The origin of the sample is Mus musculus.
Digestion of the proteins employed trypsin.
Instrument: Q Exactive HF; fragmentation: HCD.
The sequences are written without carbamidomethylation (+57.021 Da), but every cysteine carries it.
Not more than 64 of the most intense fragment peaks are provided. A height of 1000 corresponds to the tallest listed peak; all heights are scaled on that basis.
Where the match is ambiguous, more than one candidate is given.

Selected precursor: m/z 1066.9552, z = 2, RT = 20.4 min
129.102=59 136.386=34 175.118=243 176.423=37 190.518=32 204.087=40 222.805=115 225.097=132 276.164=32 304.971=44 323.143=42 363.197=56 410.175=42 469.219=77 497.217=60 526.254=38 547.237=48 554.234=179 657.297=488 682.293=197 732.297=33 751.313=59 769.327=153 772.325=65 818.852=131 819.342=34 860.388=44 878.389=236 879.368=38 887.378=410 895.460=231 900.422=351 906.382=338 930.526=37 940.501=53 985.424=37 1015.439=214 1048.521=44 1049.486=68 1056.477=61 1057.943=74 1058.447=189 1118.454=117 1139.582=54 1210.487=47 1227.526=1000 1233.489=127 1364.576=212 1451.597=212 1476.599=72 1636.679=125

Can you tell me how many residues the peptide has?
It has 18 residues.

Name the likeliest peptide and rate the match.
- LMDHGQSHPDDKDMYSTR (prob. 99%)

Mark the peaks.
ion	m/z
y1	175.118
y2	276.164
y3	363.197
y4	526.254
y5	657.297
y6	772.325
y7	900.422
y8	1015.439
y10	1227.526
y11	1364.576
y12	1451.597
y14	1636.679
y14^2	818.852
y15^2	887.378
b4	497.217
b5	554.234
b6	682.293
b7	769.327
b8	906.382
b10	1118.454
b11	1233.489
b13	1476.599
y10-17	1210.487
y15-18^2	878.389
b7-18	751.313
b9-18	985.424
a4	469.219
precursor-18^2	1057.943
precursor-17^2	1058.447
SH internal	225.097
HGQ internal	323.143
HGQS internal	410.175

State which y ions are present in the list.
y1, y2, y3, y4, y5, y6, y7, y8, y10, y11, y12, y14 and y15.

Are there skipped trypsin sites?
missed=1; after K12.

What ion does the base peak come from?
The signal at m/z 1227.526 corresponds to y10, namely the last 10 residues (PDDKDMYSTR), charge 1+.